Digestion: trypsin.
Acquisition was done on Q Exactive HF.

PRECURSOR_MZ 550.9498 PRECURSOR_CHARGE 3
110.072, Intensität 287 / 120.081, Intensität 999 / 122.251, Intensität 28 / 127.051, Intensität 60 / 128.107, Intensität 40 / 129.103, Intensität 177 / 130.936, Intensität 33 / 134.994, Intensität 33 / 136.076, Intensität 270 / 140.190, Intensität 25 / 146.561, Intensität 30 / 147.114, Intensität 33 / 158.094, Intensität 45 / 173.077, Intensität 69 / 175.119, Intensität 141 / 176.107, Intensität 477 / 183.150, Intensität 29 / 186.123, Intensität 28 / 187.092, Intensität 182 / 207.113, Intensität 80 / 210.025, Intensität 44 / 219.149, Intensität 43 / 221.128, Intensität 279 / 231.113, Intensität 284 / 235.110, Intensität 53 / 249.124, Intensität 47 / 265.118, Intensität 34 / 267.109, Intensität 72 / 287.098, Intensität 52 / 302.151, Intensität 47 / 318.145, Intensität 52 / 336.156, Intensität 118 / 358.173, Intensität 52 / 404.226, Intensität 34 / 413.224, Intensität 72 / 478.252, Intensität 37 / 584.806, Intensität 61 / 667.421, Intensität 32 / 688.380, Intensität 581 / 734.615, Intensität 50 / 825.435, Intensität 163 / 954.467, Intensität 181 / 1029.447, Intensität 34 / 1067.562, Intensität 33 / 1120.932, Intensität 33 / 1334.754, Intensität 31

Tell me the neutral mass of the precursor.
Taking the proton mass 1.00728 off the m/z and then multiplying by 3 gives 1649.828 Da.

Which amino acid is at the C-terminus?
Arginine, i.e. R.

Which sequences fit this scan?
{"FTAYTIEHPITMAR": "high, 99%"}

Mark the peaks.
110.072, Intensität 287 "imm(H)" / 120.081, Intensität 999 "imm(F)" / 122.251, Intensität 28 "n/a" / 127.051, Intensität 60 "n/a" / 128.107, Intensität 40 "n/a" / 129.103, Intensität 177 "n/a" / 130.936, Intensität 33 "n/a" / 134.994, Intensität 33 "n/a" / 136.076, Intensität 270 "imm(Y)" / 140.190, Intensität 25 "n/a" / 146.561, Intensität 30 "n/a" / 147.114, Intensität 33 "n/a" / 158.094, Intensität 45 "y1-NH3" / 173.077, Intensität 69 "n/a" / 175.119, Intensität 141 "y1" / 176.107, Intensität 477 "n/a" / 183.150, Intensität 29 "n/a" / 186.123, Intensität 28 "n/a" / 187.092, Intensität 182 "n/a" / 207.113, Intensität 80 "n/a" / 210.025, Intensität 44 "n/a" / 219.149, Intensität 43 "n/a" / 221.128, Intensität 279 "a2" / 231.113, Intensität 284 "b2-H2O" / 235.110, Intensität 53 "n/a" / 249.124, Intensität 47 "b2" / 265.118, Intensität 34 "internal YT" / 267.109, Intensität 72 "internal EH" / 287.098, Intensität 52 "n/a" / 302.151, Intensität 47 "b3-H2O" / 318.145, Intensität 52 "internal TAY-H2O" / 336.156, Intensität 118 "internal TAY" / 358.173, Intensität 52 "n/a" / 404.226, Intensität 34 "y7-H2O^2" / 413.224, Intensität 72 "y7^2" / 478.252, Intensität 37 "y4" / 584.806, Intensität 61 "y10^2" / 667.421, Intensität 32 "n/a" / 688.380, Intensität 581 "y6" / 734.615, Intensität 50 "n/a" / 825.435, Intensität 163 "y7" / 954.467, Intensität 181 "y8" / 1029.447, Intensität 34 "n/a" / 1067.562, Intensität 33 "y9" / 1120.932, Intensität 33 "n/a" / 1334.754, Intensität 31 "n/a"

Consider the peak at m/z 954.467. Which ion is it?
The peak at m/z 954.467 is assigned to y8, which represents the last 8 residues (EHPITMAR), charge 1+.

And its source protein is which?
DNA-directed RNA polymerase subunit Rpo11 (rpo11, Q8U4N1), residues 40 to 53.

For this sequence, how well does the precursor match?
Since the calculated m/z is 550.9485, the error works out to +2.4 ppm.